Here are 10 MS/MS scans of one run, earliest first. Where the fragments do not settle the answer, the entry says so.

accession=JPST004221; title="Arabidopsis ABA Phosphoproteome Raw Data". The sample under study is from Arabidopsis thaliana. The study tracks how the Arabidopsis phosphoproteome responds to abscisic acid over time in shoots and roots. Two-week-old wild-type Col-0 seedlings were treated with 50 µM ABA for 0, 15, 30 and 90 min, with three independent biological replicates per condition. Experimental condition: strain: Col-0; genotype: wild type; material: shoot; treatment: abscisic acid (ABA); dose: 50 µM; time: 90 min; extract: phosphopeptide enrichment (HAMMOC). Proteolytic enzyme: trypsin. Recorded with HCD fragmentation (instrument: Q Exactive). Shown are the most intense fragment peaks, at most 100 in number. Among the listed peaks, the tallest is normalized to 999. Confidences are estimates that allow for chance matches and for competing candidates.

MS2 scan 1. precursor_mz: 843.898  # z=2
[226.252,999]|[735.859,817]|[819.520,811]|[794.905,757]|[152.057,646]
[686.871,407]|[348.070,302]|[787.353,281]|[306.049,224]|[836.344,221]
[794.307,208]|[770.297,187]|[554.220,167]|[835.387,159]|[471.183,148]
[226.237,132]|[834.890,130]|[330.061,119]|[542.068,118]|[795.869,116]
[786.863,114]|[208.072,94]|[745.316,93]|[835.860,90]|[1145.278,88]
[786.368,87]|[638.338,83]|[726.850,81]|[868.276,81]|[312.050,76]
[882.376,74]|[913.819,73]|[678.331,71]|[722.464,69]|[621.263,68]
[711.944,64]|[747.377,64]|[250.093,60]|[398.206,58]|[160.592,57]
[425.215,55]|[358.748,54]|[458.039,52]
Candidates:
- SEPGNS[+79.9663]DTPPKRPKP 0.55
- SEPGNSDT[+79.9663]PPKRPKP 0.30
Observed mass: 1685.781 Da
Peak labels, assuming the first: y6+ = 722.464; y7+ = 819.520; y13++ = 735.859; b8+ = 868.276; b14++ = 786.368; y12-H3PO4++ = 638.338; y12-H2O++ = 678.331; y13-H3PO4++ = 686.871; y13-H2O++ = 726.850; b6-H3PO4+ = 554.220; b8-H3PO4+ = 770.297; p-H3PO4++ = 794.905; p-H2O++ = 834.890; p-NH3++ = 835.387

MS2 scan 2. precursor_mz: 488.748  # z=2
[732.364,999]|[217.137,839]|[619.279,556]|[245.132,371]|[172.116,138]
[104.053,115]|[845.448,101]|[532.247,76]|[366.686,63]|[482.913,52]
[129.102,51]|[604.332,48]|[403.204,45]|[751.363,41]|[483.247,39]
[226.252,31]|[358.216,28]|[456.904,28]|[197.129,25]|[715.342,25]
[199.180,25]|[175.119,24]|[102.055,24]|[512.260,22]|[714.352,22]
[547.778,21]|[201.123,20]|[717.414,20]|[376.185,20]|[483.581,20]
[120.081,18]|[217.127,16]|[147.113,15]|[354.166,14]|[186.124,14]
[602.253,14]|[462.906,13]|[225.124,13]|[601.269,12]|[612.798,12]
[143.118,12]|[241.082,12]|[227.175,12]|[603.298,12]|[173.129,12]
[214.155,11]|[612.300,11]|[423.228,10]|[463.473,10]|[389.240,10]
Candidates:
- MIISENNR 0.99
Calculated monoisotopic mass: 975.4808 Da
Backbone bonds with an ion: 6 of 7
Observed mass: 975.481 Da
Order not shown by the fragments: none
Peak labels: y1+ = 175.119; y3+ = 403.204; y4+ = 532.247; y5+ = 619.279; y6+ = 732.364; y6++ = 366.686; y7+ = 845.448; y7++ = 423.228; b2+ = 245.132; b3+ = 358.216; y5-H2O+ = 601.269; y5-NH3+ = 602.253; y6-H2O+ = 714.352; y6-NH3+ = 715.342; a2+ = 217.137; IS-CO internal = 173.129; II-CO internal = 199.180; IS internal = 201.123; II internal = 227.175; immonium E = 102.055; immonium M = 104.053

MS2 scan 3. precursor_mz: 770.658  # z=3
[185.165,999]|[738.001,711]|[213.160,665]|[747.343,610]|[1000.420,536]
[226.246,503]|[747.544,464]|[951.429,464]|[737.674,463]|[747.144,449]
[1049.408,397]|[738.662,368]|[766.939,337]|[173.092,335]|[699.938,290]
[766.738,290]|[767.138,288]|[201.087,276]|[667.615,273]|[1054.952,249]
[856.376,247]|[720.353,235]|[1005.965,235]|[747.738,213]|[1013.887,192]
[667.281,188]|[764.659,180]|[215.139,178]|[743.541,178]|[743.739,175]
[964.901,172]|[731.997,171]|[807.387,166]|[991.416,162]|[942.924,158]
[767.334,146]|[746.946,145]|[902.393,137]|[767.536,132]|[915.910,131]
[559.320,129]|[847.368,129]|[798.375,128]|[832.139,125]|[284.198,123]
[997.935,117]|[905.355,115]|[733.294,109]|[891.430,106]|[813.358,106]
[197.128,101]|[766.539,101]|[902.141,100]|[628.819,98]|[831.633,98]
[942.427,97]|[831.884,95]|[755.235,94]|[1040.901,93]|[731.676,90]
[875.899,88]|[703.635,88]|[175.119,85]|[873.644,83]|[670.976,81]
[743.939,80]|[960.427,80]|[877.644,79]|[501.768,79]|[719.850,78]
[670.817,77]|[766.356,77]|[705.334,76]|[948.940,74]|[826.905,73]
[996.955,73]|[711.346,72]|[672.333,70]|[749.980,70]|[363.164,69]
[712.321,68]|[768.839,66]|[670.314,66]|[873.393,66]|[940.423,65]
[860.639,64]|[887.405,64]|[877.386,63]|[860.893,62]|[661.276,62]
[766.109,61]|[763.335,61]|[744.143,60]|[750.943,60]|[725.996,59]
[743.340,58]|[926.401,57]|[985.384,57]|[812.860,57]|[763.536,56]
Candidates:
- IVAGC[+57.0215]SSNS[+79.9663]GS[+79.9663]QGTERPSVTR 0.60
- IVAGC[+57.0215]SS[+79.9663]NSGS[+79.9663]QGTERPSVTR 0.25
- IVAGC[+57.0215]SS[+79.9663]NS[+79.9663]GSQGTERPSVTR 0.05
Observed mass: 2308.952 Da
Peak labels, assuming the first: y1+ = 175.119; y5+ = 559.320; y9++ = 501.768; y16++ = 905.355; y17++ = 985.384; y18++ = 1013.887; y19++ = 1049.408; y19+++ = 699.938; b2+ = 213.160; b3+ = 284.198; y12-H3PO4++ = 628.819; y13-H3PO4++ = 712.321; y15-H3PO4++ = 812.860; y16-H3PO4++ = 856.376; y18-H3PO4++ = 964.901; y19-H3PO4++ = 1000.420; y19-NH3++ = 1040.901; a2+ = 185.165; p-H3PO4+++ = 738.001; p-H2O+++ = 764.659; y15-H3PO4++ 13C = 813.358

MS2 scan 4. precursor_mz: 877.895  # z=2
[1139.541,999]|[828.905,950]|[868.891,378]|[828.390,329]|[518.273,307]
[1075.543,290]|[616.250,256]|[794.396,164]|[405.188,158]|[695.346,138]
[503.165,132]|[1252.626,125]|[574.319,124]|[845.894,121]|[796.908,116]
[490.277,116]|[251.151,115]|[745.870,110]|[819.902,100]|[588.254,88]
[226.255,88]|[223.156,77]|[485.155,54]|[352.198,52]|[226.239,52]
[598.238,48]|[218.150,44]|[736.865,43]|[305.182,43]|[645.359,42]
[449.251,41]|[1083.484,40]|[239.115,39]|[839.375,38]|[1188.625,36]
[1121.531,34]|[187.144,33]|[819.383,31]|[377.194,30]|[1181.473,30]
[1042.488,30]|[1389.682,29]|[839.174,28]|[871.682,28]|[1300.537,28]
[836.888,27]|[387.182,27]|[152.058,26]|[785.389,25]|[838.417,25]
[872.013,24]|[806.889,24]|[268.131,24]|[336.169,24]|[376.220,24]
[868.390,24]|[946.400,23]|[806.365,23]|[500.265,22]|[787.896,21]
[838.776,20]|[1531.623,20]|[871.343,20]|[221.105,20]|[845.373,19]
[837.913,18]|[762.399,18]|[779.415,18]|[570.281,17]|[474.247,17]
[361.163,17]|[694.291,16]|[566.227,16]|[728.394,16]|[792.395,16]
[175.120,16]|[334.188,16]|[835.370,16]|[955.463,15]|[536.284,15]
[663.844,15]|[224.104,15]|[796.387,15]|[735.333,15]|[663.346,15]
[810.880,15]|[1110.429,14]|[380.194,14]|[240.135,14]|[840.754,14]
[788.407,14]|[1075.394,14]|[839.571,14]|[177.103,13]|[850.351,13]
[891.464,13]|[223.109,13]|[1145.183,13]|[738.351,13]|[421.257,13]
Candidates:
- S[+79.9663]PTHIPSYM[+15.9949]APTASAK 0.98
Calculated monoisotopic mass: 1753.7746 Da
Backbone bonds with an ion: 13 of 15
Observed mass: 1753.775 Da
Order not shown by the fragments: P11-T12, A15-K16
Peak labels: y2+ = 218.150; y3+ = 305.182; y4+ = 376.220; y6+ = 574.319; y7+ = 645.359; y8+ = 792.395; y9+ = 955.463; y10+ = 1042.488; y11+ = 1139.541; y12+ = 1252.626; y13+ = 1389.682; y13++ = 695.346; y14++ = 745.870; y15++ = 794.396; b4+ = 503.165; b5+ = 616.250; b9+ = 1110.429; b10+ = 1181.473; y8-CH4SO+ = 728.394; y11-CH4SO+ = 1075.543; y11-H2O+ = 1121.531; y12-CH4SO+ = 1188.625; y13-CH4SO++ = 663.346; y14-H2O++ = 736.865; y15-CH4SO++ = 762.399; y15-H2O++ = 785.389; b3-H3PO4+ = 268.131; b4-H3PO4+ = 405.188; b4-H2O+ = 485.155; b5-H3PO4+ = 518.273; b5-H2O+ = 598.238; b10-H3PO4+ = 1083.484; a5+ = 588.254; p-H3PO4++ = 828.905; p-CH4SO++ = 845.894; p-H2O++ = 868.891; TH-H2O internal = 221.105; HI-CO internal = 223.156; TH internal = 239.115; HI internal = 251.151; THI-H2O internal = 334.188; PTH internal = 336.169; THI internal = 352.198; PTHI internal = 449.251; PSYM[+15.9949]A internal = 566.227; y13-CH4SO++ 13C = 663.844

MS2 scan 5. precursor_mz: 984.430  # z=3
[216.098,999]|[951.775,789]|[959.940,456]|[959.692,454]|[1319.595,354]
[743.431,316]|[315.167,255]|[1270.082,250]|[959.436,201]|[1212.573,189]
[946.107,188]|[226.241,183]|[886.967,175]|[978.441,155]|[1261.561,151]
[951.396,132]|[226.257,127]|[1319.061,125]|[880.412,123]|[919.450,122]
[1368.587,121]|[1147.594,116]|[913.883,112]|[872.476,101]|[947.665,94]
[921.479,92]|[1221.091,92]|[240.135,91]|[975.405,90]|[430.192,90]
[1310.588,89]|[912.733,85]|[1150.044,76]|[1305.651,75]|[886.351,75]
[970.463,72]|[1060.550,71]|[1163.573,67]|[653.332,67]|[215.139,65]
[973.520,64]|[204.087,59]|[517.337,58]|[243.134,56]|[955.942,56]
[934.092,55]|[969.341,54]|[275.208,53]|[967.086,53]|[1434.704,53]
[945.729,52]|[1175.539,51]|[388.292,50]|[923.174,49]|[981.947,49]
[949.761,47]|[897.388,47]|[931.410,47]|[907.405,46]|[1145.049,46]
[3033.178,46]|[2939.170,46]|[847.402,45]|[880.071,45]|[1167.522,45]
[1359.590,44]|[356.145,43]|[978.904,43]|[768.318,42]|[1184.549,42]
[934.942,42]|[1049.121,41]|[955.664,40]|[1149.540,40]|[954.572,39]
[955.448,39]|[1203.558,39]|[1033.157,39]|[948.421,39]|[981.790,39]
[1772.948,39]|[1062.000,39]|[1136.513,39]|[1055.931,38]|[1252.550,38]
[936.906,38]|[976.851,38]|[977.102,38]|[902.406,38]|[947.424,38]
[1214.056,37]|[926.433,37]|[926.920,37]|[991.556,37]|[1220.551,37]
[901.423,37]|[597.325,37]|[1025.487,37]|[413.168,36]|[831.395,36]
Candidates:
- SQVDGS[+79.9663]TEQS[+79.9663]PKLESASSTEPEELKK 0.90
- SQVDGST[+79.9663]EQS[+79.9663]PKLESASSTEPEELKK 0.10
Calculated monoisotopic mass: 2950.2734 Da
Backbone bonds with an ion: 16 of 25
Observed mass: 2950.268 Da
Order not shown by the fragments: S1-Q2, G5-S6, T7-Q9, P11-L13, S15-A16, P21-E22
Peak labels, assuming the first: y2+ = 275.208; y3+ = 388.292; y4+ = 517.337; y6+ = 743.431; y7+ = 872.476; y8+ = 973.520; y9+ = 1060.550; y10+ = 1147.594; y12+ = 1305.651; y12++ = 653.332; y13+ = 1434.704; y16+ = 1772.948; y16++ = 886.967; y17++ = 970.463; y20++ = 1149.540; y22++ = 1261.561; y23++ = 1319.061; y24++ = 1368.587; y24+++ = 912.733; b2+ = 216.098; b3+ = 315.167; b4+ = 430.192; y17-H3PO4++ = 921.479; y18-H2O++ = 1025.487; y22-H3PO4++ = 1212.573; y22-H2O++ = 1252.550; y23-H3PO4++ = 1270.082; y24-H3PO4++ = 1319.595; y24-H2O++ = 1359.590; b4-NH3+ = 413.168; b17-H3PO4++ = 897.388; b20-H3PO4++ = 1055.931; p-H3PO4+++ = 951.775; p-H2O+++ = 978.441; LE-CO internal = 215.139; LE internal = 243.134; EPE internal = 356.145; PEELK internal = 597.325; y20++ 13C = 1150.044

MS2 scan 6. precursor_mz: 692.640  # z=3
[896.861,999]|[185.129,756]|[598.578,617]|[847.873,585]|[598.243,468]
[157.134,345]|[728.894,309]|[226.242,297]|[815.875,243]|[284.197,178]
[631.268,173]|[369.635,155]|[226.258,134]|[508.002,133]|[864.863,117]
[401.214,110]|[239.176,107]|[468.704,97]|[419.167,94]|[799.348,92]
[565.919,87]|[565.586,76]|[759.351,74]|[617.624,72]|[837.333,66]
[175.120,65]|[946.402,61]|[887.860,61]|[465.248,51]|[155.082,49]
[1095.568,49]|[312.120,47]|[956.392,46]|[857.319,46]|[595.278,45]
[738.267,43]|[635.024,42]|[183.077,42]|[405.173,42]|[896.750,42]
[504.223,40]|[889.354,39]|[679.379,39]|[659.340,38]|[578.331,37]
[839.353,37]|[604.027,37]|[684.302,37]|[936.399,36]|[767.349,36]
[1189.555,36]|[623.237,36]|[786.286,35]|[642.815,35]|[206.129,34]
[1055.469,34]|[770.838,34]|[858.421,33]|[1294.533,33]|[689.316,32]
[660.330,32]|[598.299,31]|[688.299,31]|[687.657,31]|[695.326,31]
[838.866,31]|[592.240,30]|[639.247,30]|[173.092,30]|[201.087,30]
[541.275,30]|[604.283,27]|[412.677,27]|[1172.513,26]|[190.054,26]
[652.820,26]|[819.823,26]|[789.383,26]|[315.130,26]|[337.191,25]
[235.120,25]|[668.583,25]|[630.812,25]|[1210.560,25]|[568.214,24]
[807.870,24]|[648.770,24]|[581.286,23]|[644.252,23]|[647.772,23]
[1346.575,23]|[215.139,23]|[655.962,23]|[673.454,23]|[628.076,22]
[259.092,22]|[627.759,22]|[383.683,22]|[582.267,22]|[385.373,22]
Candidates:
- ALVPGC[+57.0215]GGGHDVVAM[+15.9949]AS[+79.9663]PER 0.99
Calculated monoisotopic mass: 2074.8966 Da
Backbone bonds with an ion: 12 of 19
Observed mass: 2074.898 Da
Order not shown by the fragments: A1-L2, P4-G5, G7-D11, P18-E19
Peak labels: y1+ = 175.120; y3+ = 401.214; y4+ = 568.214; y5+ = 639.247; y6+ = 786.286; y7+ = 857.319; y8+ = 956.392; y9+ = 1055.469; y15++ = 819.823; y17++ = 896.861; y17+++ = 598.243; y18++ = 946.402; y18+++ = 631.268; b2+ = 185.129; b3+ = 284.197; b6+ = 598.299; y5-H3PO4+ = 541.275; y7-H3PO4+ = 759.351; y8-H3PO4+ = 858.421; y15-H3PO4++ = 770.838; y16-H3PO4++ = 799.348; y17-H3PO4++ = 847.873; y17-CH4SO++ = 864.863; y17-H2O++ = 887.860; a2+ = 157.134; PG internal = 155.082; y17+++ 13C = 598.578

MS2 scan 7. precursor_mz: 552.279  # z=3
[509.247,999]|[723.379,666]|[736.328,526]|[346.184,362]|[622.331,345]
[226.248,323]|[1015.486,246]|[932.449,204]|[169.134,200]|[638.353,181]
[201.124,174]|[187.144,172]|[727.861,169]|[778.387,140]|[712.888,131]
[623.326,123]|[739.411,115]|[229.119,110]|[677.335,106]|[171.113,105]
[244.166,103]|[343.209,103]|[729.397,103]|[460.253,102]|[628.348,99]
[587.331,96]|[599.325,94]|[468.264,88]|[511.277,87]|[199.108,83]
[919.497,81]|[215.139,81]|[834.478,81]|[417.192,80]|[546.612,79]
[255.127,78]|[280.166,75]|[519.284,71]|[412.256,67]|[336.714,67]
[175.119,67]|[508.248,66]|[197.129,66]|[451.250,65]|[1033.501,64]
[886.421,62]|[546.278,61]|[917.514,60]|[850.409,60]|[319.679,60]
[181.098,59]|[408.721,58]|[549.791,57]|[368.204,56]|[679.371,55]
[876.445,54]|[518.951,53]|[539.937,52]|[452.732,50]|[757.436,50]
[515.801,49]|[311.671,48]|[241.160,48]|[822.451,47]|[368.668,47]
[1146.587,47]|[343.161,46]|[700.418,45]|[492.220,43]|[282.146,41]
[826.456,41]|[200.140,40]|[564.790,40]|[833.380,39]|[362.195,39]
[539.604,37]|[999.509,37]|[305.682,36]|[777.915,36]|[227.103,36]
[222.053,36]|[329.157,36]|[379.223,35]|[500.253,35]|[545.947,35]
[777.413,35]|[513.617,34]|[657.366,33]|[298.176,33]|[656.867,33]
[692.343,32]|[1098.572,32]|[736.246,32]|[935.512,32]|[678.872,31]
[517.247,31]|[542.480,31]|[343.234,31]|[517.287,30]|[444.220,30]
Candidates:
- KTLS[+79.9663]PEPVTIYGNR 0.95
Calculated monoisotopic mass: 1653.8127 Da
Backbone bonds with an ion: 8 of 13
Observed mass: 1653.815 Da
Order not shown by the fragments: K1-L3, S4-E6, G12-N13
Peak labels: y1+ = 175.119; y3+ = 346.184; y4+ = 509.247; y4++ = 255.127; y5+ = 622.331; y5++ = 311.671; y6+ = 723.379; y6++ = 362.195; y7+ = 822.451; y8+ = 919.497; y8++ = 460.253; b3+ = 343.234; b6+ = 736.328; b6++ = 368.668; b7+ = 833.380; b7++ = 417.192; b8+ = 932.449; b9+ = 1033.501; b9++ = 517.247; b10+ = 1146.587; y3-NH3+ = 329.157; y8-H2O++ = 451.250; b4-H3PO4+ = 412.256; b4-H2O+ = 492.220; b6-H3PO4+ = 638.353; b6-H3PO4++ = 319.679; b7-H3PO4++ = 368.204; b8-H3PO4+ = 834.478; b9-H3PO4+ = 935.512; b9-H2O+ = 1015.486; b9-H3PO4++ = 468.264; b9-H2O++ = 508.248; b10-H2O++ = 564.790; p-H2O+++ = 546.278; PV-CO internal = 169.134; TL-CO internal = 187.144; PV internal = 197.129; PE-CO internal = 199.108; VT internal = 201.124; TL internal = 215.139; PE internal = 227.103; PVT-H2O internal = 280.166; PVT internal = 298.176; p-H2O+++ 13C = 546.612

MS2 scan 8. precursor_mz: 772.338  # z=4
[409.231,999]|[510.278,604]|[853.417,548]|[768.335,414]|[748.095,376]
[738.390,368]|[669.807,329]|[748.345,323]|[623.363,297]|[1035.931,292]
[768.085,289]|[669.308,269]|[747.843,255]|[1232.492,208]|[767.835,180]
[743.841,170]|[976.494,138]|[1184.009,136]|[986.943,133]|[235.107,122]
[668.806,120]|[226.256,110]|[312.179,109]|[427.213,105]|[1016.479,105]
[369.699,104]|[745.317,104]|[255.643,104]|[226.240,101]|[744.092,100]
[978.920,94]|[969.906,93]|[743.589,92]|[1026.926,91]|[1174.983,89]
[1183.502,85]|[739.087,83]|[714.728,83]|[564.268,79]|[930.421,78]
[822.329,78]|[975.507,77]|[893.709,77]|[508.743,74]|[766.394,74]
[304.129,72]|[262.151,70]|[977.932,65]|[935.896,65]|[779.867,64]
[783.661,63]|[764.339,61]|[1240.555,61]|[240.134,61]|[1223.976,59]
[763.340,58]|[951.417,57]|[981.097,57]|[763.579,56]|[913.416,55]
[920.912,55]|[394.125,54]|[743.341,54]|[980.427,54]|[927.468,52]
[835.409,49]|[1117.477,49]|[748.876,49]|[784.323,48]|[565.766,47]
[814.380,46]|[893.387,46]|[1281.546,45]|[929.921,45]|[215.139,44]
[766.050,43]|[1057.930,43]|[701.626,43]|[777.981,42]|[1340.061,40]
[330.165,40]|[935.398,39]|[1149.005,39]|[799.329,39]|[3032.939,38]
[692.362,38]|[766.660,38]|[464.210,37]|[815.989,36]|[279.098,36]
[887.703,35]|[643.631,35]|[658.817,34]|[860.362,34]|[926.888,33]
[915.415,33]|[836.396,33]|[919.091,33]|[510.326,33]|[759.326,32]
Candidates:
- FSSLEKPQFDHQNS[+79.9663]SGSNYDDLTPHR 0.85
- FSSLEKPQFDHQNSS[+79.9663]GSNYDDLTPHR 0.10
Calculated monoisotopic mass: 3085.3203 Da
Backbone bonds with an ion: 15 of 25
Observed mass: 3085.323 Da
Order not shown by the fragments: S3-E5, P7-H11, Q12-N13, S14-G16, H25-R26
Peak labels, assuming the first: y2+ = 312.179; y3+ = 409.231; y4+ = 510.278; y4++ = 255.643; y5+ = 623.363; y6+ = 738.390; y6++ = 369.699; y7+ = 853.417; y7++ = 427.213; y8+ = 1016.479; y8++ = 508.743; y9++ = 565.766; y24+++ = 951.417; y25+++ = 980.427; b2+ = 235.107; b5+ = 564.268; b6+ = 692.362; b11++ = 658.817; b13++ = 779.867; b16++ = 935.398; b17++ = 978.920; b18++ = 1035.931; b19++ = 1117.477; b19+++ = 745.317; b20++ = 1174.983; b20+++ = 783.661; b21++ = 1232.492; y7-H2O+ = 835.409; y7-NH3+ = 836.396; y20-H3PO4++ = 1149.005; b3-H2O+ = 304.129; b14-H3PO4++ = 814.380; b16-NH3++ = 926.888; b17-H3PO4++ = 929.921; b17-H2O++ = 969.906; b18-H3PO4++ = 986.943; b18-H2O++ = 1026.926; b21-H3PO4++ = 1183.502; b21-NH3++ = 1223.976; p-H3PO4++++ = 747.843; p-H2O++++ = 767.835; p-NH3++++ = 768.085; LT internal = 215.139; YD internal = 279.098; SLE internal = 330.165; YDD internal = 394.125; p-H3PO4++++ 13C = 748.095; p-H3PO4++++ 13C2 = 748.345; p-NH3++++ 13C = 768.335; b17-H3PO4++ 13C = 930.421; b16++ 13C = 935.896; b21-H3PO4++ 13C = 1184.009

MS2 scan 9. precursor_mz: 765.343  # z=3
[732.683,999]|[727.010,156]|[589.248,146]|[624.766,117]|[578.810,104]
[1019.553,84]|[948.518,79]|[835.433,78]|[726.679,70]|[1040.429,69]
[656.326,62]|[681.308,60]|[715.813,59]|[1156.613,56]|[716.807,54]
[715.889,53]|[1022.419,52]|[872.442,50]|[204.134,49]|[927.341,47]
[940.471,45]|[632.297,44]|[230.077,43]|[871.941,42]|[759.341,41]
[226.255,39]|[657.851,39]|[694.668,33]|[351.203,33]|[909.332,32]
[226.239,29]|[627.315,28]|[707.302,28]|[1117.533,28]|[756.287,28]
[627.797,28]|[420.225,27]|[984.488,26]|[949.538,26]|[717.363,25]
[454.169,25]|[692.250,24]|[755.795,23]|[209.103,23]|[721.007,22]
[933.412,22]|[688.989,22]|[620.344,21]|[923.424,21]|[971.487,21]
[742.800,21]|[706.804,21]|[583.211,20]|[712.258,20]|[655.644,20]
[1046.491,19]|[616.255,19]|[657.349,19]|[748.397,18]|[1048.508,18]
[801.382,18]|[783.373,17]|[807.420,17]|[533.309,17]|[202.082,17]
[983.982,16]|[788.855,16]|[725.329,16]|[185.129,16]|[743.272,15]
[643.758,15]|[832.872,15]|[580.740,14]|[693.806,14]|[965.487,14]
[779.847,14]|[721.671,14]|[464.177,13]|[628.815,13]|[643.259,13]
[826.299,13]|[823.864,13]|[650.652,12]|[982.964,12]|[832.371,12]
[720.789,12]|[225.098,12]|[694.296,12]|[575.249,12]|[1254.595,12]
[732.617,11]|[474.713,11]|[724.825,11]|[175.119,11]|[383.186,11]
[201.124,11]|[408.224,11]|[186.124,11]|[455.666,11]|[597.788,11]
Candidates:
- NDSHEENTIHALSQSIS[+79.9663]FGK 0.95
Calculated monoisotopic mass: 2293.0012 Da
Backbone bonds with an ion: 15 of 19
Observed mass: 2293.007 Da
Order not shown by the fragments: N1-D2, S3-H4, I16-S17, G19-K20
Peak labels: y2+ = 204.134; y3+ = 351.203; y8+ = 933.412; y9+ = 1046.491; y10+ = 1117.533; y11+ = 1254.595; y11++ = 627.797; y18+++ = 688.989; b2+ = 230.077; b4+ = 454.169; b5+ = 583.211; b6+ = 712.258; b7+ = 826.299; b8+ = 927.341; b8++ = 464.177; b9+ = 1040.429; b10++ = 589.248; b11++ = 624.766; b12++ = 681.308; b13++ = 724.825; b14++ = 788.855; b15++ = 832.371; y2-H2O+ = 186.124; y4-H3PO4+ = 420.225; y5-H3PO4+ = 533.309; y6-H3PO4+ = 620.344; y7-H3PO4+ = 748.397; y8-H3PO4+ = 835.433; y9-H3PO4+ = 948.518; y10-H3PO4+ = 1019.553; y11-H3PO4+ = 1156.613; y11-H3PO4++ = 578.810; y14-NH3++ = 783.373; y15-H3PO4++ = 807.420; y16-H3PO4++ = 871.941; y17-H3PO4++ = 940.471; y18-H3PO4++ = 983.982; b8-H2O+ = 909.332; b8-NH3++ = 455.666; b9-H2O+ = 1022.419; b10-NH3++ = 580.740; b11-NH3++ = 616.255; b13-H2O++ = 715.813; b14-H2O++ = 779.847; b15-NH3++ = 823.864; b17-H3PO4++ = 923.424; a2+ = 202.082; p-H3PO4+++ = 732.683; p-H2O+++ = 759.341; AL internal = 185.129; LS internal = 201.124; HA internal = 209.103; SH internal = 225.098; b13++ 13C = 725.329; b15++ 13C = 832.872; y16-H3PO4++ 13C = 872.442; y18-H3PO4++ 13C = 984.488

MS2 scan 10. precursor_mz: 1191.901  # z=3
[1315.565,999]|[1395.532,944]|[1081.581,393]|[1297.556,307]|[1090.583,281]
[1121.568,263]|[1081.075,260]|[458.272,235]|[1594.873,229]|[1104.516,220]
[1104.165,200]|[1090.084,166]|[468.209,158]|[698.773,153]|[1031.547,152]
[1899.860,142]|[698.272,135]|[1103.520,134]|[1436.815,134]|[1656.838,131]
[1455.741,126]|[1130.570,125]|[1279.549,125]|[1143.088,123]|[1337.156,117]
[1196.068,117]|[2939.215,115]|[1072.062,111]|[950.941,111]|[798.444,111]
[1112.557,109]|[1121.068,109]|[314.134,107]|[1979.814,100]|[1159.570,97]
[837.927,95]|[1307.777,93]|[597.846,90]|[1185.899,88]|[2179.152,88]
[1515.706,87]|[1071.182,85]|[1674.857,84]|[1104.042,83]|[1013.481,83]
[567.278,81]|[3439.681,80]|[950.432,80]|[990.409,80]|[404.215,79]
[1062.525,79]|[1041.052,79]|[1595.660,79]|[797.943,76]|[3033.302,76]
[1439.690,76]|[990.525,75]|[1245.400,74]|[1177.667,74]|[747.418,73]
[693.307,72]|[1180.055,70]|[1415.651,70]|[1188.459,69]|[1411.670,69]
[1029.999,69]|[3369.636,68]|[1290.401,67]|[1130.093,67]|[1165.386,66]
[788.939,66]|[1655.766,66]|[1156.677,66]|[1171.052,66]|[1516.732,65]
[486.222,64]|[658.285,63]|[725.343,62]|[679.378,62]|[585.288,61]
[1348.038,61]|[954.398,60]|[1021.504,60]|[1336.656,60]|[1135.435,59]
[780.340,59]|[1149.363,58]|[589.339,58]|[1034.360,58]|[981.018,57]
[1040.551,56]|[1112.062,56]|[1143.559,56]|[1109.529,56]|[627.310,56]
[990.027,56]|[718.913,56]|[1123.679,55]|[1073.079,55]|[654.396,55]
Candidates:
- STLRPPSLQTLLEGTPESATVPY[+79.9663]TSSSGADSESK 0.80
Observed mass: 3572.681 Da
Peak labels: y7+ = 693.307; y8+ = 780.340; y10+ = 954.398; y13+ = 1395.532; y13++ = 698.272; y15+ = 1595.660; y19+ = 1979.814; y19++ = 990.409; y25++ = 1297.556; b4+ = 458.272; b11++ = 597.846; b12+ = 1307.777; b12++ = 654.396; b13+ = 1436.815; b13++ = 718.913; b14++ = 747.418; b15+ = 1594.873; b15++ = 797.943; b19++ = 990.027; b20++ = 1040.551; b21+ = 2179.152; b21++ = 1090.084; b11-NH3+ = 1177.667; b11-NH3++ = 589.339; b15-H2O++ = 788.939; b19-H2O++ = 981.018; b20-H2O++ = 1031.547; b21-H2O++ = 1081.075; b22-NH3++ = 1130.093; p-H2O+++ = 1185.899; PES internal = 314.134; PESAT internal = 486.222; PESATV internal = 585.288; y13++ 13C = 698.773; b15++ 13C = 798.444; b19++ 13C = 990.525; b20++ 13C = 1041.052; b21-H2O++ 13C = 1081.581; b21++ 13C = 1090.583